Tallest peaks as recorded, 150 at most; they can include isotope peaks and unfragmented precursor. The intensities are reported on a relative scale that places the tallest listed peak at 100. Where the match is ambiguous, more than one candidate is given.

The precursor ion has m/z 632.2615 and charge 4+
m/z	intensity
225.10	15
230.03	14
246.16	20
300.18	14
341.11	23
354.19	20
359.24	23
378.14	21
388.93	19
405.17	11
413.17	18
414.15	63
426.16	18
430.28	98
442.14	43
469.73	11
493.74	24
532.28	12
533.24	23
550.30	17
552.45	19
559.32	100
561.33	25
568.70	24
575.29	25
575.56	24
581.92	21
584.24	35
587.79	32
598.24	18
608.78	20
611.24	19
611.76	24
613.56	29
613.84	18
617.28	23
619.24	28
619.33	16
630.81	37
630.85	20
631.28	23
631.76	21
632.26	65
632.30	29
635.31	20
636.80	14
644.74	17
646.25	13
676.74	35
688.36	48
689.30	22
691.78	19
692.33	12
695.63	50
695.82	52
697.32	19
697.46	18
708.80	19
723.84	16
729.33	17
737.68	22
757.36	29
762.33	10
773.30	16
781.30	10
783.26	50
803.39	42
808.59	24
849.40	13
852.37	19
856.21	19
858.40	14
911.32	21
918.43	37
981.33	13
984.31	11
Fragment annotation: int(SH) = 225.10, y2 = 246.16, y3 = 359.24, b3-CH4SO = 378.14, a3 = 414.15, y4 = 430.28, b3 = 442.14, y5 = 559.32, b9^2+ = 568.70, y15^3+ = 581.92, y10^2+ = 587.79, b15^3+ = 613.56, parent^4+ = 632.26, b11^2+ = 676.74, y6 = 688.36, y18^3+ = 695.63, y12^2+ = 695.82, b6 = 783.26, y7 = 803.39, b15-NH3^2+ = 911.32, y8 = 918.43, b8-H2O = 981.33
Leading candidate: [+42.0106]-M[+15.9949]DHPEDESHSEKQDDEEALAR (0.99)
Formula: C100H152N30O45S
Theoretical neutral mass: 2525.0249 Da
Precursor mass error: -3.1 ppm
Explained intensity: 47%
Cleavages seen: 11 of 20
Measured neutral mass: 2525.017 Da

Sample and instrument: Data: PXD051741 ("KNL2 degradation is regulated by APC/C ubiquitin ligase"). Sample from Arabidopsis thaliana. Experimental condition: extract: IgG bead affinity purification, in-gel tryptic digest. Enzyme used for proteolysis: trypsin. Instrument for these spectra: maXis.